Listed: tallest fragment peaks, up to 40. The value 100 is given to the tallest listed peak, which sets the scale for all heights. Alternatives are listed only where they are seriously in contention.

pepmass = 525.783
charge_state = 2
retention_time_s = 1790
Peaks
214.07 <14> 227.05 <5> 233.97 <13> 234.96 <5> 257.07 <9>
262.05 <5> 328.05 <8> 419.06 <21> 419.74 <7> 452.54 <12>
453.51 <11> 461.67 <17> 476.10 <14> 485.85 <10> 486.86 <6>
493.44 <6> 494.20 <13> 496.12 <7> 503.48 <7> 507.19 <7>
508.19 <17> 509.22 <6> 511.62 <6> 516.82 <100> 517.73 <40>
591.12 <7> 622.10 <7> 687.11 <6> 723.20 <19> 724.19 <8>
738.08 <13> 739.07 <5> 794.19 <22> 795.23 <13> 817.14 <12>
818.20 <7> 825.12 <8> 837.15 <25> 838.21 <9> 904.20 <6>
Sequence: AGQATQFLSK - 99%
Molecular formula: C46H75N13O15
Cleavages seen: 6 of 9
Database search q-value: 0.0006
Order not shown by the fragments: A1-G2, F7-L8, S9-K10
Annotation: 516.82 -> parent-H2O++; 794.19 -> y7; 723.20 -> y6; 461.67 -> y8++; 476.10 -> y4-H2O; 494.20 -> y4; 233.97 -> y2; 795.23 -> y7 isotope; 817.14 -> b8; 257.07 -> b3; 724.19 -> y6 isotope; 328.05 -> b4; 622.10 -> y5; 818.20 -> b8 isotope; 687.11 -> b7-NH3

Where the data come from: Protease used: trypsin. The fragmentation method was CID. Fragment tolerance: 0.5 m/z.